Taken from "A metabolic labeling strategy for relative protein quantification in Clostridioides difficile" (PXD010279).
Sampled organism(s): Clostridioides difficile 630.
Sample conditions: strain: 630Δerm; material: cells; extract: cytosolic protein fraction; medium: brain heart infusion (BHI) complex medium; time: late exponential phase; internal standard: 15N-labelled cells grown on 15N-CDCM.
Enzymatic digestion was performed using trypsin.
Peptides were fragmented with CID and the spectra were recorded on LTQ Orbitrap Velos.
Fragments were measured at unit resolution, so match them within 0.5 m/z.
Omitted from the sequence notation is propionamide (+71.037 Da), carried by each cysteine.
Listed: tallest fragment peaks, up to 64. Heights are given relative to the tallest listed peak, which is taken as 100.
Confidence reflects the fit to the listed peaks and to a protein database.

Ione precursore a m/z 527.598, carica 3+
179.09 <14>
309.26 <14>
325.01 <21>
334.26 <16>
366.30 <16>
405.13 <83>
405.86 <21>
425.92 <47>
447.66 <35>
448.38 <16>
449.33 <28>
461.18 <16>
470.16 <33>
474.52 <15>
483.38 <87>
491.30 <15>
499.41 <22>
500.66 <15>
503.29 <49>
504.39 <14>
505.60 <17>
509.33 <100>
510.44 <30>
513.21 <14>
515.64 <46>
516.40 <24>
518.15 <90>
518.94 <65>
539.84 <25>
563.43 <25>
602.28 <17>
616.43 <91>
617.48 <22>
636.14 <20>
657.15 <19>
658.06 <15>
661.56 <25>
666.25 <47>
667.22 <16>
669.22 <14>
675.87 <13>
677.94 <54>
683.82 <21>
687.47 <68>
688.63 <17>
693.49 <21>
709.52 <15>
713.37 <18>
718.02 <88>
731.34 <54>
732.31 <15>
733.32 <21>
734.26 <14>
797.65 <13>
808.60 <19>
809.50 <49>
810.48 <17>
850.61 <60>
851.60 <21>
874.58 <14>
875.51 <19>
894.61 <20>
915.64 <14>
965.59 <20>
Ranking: {"TESVNAEYALNEIK": "90%"}
Molecular formula: C68H109N17O26; Calculated mass: 1579.7730 Da; Backbone bonds with an ion: 8 of 13; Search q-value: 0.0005; Protein: Phosphoenolpyruvate-protein phosphotransferase (ptsI, Q183J1); Neutral mass: 1579.772 Da; Order not fixed by the main ion series: T1-E2, S3-A6, N11-E12
Labelled peaks: 503.29 = y4 | 616.43 = y5 +L | 687.47 = y6 +A | 850.61 = y7 +Y | 425.92 = y7++ | 675.87 = y12++ | 602.28 = b6 | 731.34 = b7 +E | 366.30 = b7++ | 447.66 = b8++ +Y | 965.59 = b9 +A | 483.38 = b9++ | 539.84 = b10++ +L | 661.56 = b12++ +NE | 718.02 = b13++ +I | 713.37 = b7-H2O | 504.39 = y4 iso1 | 617.48 = y5 iso1 | 688.63 = y6 iso1 | 732.31 = b7 iso1 | 851.60 = y7 iso1